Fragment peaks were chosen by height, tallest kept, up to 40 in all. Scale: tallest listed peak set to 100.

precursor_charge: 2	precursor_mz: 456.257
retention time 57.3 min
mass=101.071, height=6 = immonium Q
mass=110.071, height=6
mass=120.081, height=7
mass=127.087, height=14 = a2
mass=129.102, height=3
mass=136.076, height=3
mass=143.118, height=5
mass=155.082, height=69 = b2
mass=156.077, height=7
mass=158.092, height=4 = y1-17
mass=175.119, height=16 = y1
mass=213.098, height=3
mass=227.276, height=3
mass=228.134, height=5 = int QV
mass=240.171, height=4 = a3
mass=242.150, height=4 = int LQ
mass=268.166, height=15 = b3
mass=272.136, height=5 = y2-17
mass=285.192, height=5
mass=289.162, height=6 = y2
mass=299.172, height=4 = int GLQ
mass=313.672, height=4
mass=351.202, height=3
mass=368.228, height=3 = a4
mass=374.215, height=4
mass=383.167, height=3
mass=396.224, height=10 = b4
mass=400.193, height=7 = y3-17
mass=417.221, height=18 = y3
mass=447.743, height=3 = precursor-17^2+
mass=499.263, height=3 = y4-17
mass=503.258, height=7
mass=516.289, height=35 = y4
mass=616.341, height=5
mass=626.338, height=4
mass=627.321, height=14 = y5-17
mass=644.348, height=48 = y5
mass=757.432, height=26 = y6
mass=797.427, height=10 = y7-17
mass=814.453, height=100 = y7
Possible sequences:
#1 PGLQVQNR (0.99)
Modified residues: none | Cleavages seen: 7 of 7 | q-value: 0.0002 | Cleavage: one end was not made by the enzyme

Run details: The sample was digested using trypsin. Fragmentation type: HCD.